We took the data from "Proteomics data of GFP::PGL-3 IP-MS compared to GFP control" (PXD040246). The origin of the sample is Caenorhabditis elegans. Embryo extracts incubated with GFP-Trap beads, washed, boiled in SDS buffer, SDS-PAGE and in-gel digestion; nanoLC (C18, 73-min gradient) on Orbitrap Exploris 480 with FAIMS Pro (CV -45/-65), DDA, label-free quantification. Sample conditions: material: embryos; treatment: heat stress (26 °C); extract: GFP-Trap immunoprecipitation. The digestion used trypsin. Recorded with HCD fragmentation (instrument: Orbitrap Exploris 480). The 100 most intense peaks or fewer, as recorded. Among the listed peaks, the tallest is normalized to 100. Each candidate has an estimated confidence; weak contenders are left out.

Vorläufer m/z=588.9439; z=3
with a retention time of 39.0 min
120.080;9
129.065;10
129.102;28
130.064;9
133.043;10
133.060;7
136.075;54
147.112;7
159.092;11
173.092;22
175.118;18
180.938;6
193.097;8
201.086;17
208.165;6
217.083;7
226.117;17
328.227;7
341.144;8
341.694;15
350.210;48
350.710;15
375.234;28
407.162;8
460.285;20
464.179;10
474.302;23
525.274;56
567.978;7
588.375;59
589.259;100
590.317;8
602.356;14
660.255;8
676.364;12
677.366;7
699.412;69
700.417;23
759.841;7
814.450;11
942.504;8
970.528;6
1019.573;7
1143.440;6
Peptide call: AETDWGYGADPQVISR
P(correct): 99%
Modifications: none
Monoisotopic mass: 1763.8115 Da
Explained intensity: 51%
Bonds covered: 9 of 15
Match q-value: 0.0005
Taxon: Caenorhabditis elegans
Order not shown by the fragments: A1-E2, T3-G6, G8-A9, I14-S15
Labelled peaks: 129.065 is int. GA; 136.075 is Imm-Y; 159.092 is Imm-W; 173.092 is a(2); 175.118 is y(1); 201.086 is b(2); 217.083 is int. TD; 226.117 is int. PQ; 341.144 is int. DPQ; 341.694 is y(6)-NH3²⁺; 350.210 is y(6)²⁺; 350.710 is y(6)²⁺+i; 375.234 is y(3); 474.302 is y(4); 602.356 is y(5); 660.255 is b(6); 699.412 is y(6); 700.417 is y(6)+i; 814.450 is y(7); 942.504 is y(9)